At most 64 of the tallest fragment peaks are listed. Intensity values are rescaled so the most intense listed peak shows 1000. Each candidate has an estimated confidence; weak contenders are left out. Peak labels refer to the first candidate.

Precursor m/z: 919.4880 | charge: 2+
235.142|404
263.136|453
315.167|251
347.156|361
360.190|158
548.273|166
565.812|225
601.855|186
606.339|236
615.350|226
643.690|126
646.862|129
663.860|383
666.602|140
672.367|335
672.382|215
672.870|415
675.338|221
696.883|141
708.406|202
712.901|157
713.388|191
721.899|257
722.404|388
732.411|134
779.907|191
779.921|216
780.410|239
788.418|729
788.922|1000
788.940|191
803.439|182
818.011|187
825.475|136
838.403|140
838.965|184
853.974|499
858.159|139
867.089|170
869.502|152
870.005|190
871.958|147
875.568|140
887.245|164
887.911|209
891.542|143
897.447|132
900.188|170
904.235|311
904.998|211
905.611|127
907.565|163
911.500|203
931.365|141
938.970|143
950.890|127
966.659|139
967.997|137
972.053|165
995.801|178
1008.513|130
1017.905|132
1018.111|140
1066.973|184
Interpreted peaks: {"y3 +NVD": 347.16, "y6 +QTV": 675.34, "y7 +L": 788.42, "b2 +YV": 263.14, "b3 +P": 360.19, "b12 2+": 696.88, "b14 2+ +VN": 803.44, "y14-NH3 2+": 779.91, "a2": 235.14, "y14-NH3 2+ 13C": 780.41}
Matches: {"YVPVTTFKNLQTVNVD": "90%"}
Mods: none; Error: -0.4 ppm; Matched intensity: 21%; Backbone bonds with an ion: 7 of 15; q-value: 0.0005; Taxon: Mus musculus; Order taken from the database: Y1-V2, V4-N9, Q11-T12, V15-D16

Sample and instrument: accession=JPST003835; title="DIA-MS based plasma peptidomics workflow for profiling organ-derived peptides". This sample is of Mus musculus origin. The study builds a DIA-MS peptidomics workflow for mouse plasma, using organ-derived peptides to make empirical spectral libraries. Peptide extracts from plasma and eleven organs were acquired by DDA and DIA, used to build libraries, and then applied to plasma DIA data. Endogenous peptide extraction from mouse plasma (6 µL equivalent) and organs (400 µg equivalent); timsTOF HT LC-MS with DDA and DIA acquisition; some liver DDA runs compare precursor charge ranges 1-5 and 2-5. Recorded for this sample: material: kidney; extract: endogenous peptide extract. Note that the peptides were measured with no protease digestion. Spectrometer: timsTOF HT.